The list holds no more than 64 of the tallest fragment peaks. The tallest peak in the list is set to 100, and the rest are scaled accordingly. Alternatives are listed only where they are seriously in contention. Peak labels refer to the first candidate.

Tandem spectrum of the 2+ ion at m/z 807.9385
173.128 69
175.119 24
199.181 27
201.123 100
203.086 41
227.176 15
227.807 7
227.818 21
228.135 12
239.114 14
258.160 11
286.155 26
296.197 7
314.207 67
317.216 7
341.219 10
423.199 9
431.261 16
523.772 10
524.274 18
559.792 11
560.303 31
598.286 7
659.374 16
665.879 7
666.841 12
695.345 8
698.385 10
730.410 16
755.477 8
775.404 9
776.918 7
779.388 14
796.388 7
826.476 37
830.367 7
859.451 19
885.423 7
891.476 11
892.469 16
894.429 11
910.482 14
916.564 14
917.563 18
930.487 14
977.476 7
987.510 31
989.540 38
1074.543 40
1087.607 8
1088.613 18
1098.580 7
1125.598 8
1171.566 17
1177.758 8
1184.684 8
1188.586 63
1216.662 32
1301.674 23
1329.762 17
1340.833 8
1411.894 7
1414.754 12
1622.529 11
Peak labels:
ion	m/z
y3 +AVK	317.216
y4 +N	431.261
y5 +E	560.303
y6 +V	659.374
y7 +A	730.410
y8 +E	859.451
y9 +A	930.487
y10 +G	987.510
y11 +S	1074.543
y12 +N	1188.586
y13 +L	1301.674
y14 +L	1414.754
b2 +TV	201.123
b3 +L	314.207
y12-NH3	1171.566
b3-H2O	296.197
a2	173.128
int. LL-CO	199.181
int. LL	227.176
int. LN	228.135
int. LLN	341.219
Best candidate: TVLLNSGAEAVENAVK
Match confidence: confident
Mods: none
Theoretical neutral mass: 1613.8625 Da
Error: -0.0 ppm
Bond coverage: 12 of 15
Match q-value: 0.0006
Neutral mass: 1613.862 Da

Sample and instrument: Bacterial colonies isolated from retail chicken meat, screened with a chromogenic hippuricase assay for Campylobacter jejuni, were analysed by shotgun proteomics to verify species identity. Isolates with both positive and negative enzymatic results were included. The sample: material: bacterial colonies isolated from retail chicken meat; medium: selective agar, microaerobic, 37 °C; extract: whole-cell lysate, in-gel trypsin digest. The protease here was trypsin. Acquisition instrument: Orbitrap Exploris 240.